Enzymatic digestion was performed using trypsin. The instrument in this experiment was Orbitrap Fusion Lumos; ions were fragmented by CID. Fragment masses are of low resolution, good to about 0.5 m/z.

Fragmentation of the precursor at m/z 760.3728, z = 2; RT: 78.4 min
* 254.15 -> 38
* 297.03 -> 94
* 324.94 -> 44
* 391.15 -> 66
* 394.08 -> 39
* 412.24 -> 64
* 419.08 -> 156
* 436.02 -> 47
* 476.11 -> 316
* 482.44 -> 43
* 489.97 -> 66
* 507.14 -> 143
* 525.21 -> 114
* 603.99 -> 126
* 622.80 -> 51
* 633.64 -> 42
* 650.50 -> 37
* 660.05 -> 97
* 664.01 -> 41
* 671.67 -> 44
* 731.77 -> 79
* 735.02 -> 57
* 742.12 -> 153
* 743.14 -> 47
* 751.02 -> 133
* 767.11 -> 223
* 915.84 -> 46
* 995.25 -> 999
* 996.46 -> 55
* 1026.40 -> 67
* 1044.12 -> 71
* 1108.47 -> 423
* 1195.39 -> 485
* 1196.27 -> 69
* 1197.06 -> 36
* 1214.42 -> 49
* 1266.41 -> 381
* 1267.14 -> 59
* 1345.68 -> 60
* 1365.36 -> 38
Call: GPVASIC[Nethylmaleimide]YQGLMR
How sure: 0.99
Elemental formula: C66H106N18O19S2
Mass error: -0.8 ppm
Explained intensity: 82%
Backbone bonds with an ion: 12 of 12
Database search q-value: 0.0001
Precursor neutral mass: 1518.731 Da
Residues whose order the peaks leave open: none
Annotation:
y3 419.08
y4 476.11
y5 603.99
y6 767.11
y7 995.25
y8 1108.47
y9 1195.39
y10 1266.41
y10(2+) 633.64
y11 1365.36
y12(2+) 731.77
b3 254.15
b4 324.94
b5 412.24
b6 525.21
b11 1214.42
b12 1345.68
b5-18 394.08
b6-18 507.14
b7-18 735.02
b9-18 1026.40
a4 297.03
precursor-18(2+) 751.02
y9 M+1 1196.27